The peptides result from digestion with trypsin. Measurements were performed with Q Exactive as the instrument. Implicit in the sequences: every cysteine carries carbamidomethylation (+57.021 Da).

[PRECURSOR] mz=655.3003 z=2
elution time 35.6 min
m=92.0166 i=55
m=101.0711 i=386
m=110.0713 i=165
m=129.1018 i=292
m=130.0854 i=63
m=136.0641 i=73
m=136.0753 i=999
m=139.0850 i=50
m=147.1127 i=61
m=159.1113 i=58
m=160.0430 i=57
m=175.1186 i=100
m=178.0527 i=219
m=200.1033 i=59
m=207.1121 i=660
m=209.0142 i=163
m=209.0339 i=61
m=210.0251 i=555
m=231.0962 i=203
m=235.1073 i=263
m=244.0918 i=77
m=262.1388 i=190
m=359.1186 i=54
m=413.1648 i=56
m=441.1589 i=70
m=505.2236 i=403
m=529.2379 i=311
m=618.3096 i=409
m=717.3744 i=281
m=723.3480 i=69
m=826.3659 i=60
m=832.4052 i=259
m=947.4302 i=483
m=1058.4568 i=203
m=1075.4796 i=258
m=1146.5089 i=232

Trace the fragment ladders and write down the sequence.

Precursor m/z 655.3003, charge 2+, neutral mass 1308.586 Da.

The y series goes from the C-terminus, and its starting value is water plus a proton (19.018):
y1 147.1127: +128.0949 = K
y2 262.1388: +115.0261 = D
y4 505.2236: +243.0848 = a gap, perhaps D + Q, or E + N, or G + W
y5 618.3096: +113.0860 = L/I
y6 717.3744: +99.0648 = V
y7 832.4052: +115.0308 = D
y8 947.4302: +115.0250 = D
y9 1075.4796: +128.0494 = Q
y10 1146.5089: +71.0293 = A
Taking the last y ion from MH+ leaves 163.08 = Y

From these steps alone: YAQDDVL<243.0848>DK. L is written for L/I.

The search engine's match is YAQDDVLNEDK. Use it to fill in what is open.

- NE: calculated 243.086, observed 243.0848
Whole peptide: calculated 1308.583 Da, measured 1308.586.

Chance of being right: 0.99
Annotated peaks: {"136.0753": "Imm-Y", "207.1121": "a(2)", "947.4302": "y(8)", "618.3096": "y(5)", "505.2236": "y(4)", "101.0711": "Imm-Q", "529.2379": "y(9)-H2O^2", "129.1018": "y(1)-H2O", "717.3744": "y(6)", "235.1073": "b(2)", "832.4052": "y(7)", "1075.4796": "y(9)", "1146.5089": "y(10)", "1058.4568": "y(9)-NH3", "262.1388": "y(2)", "244.0918": "internal-QD", "130.0854": "y(1)-NH3", "147.1127": "y(1)", "200.1033": "internal-AQ", "359.1186": "internal-QDD"}